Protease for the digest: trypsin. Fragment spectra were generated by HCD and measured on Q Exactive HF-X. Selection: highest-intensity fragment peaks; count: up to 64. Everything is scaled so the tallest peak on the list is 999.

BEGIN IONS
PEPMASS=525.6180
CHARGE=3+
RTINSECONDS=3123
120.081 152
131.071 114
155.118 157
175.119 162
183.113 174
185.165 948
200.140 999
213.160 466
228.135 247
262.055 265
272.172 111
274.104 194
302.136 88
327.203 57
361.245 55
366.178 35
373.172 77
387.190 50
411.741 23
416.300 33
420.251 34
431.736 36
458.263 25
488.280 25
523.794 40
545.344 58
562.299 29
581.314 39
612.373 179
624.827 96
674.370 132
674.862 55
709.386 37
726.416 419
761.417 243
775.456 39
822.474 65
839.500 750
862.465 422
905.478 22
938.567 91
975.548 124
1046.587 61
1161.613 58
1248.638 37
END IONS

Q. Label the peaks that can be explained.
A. y1 (175.119) | a2 (200.140) | b2 (228.135) | int(SDA) (274.104) | int(VSD) (302.136) | b3 (327.203) | int(VSDA) (373.172) | int(SDAL) (387.190) | y3 (416.300) | y7^2 (431.736) | y8^2 (488.280) | y9^2 (523.794) | y4 (545.344) | y10^2 (581.314) | y11^2 (624.827) | y6 (761.417) | y7 (862.465) | y8 (975.548) | y9 (1046.587) | y10 (1161.613) | y11 (1248.638)

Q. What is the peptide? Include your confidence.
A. NIVSDALTSEEIKR
Reliability: very high

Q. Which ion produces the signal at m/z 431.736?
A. Peak at m/z 431.736, assigned y7^2: the last 7 residues (TSEEIKR), charge 2+.

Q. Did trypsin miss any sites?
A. Yes, 1: after K13.

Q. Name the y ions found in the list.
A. y1, y3, y4, y6, y7, y8, y9, y10 and y11.

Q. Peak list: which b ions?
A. b2 and b3.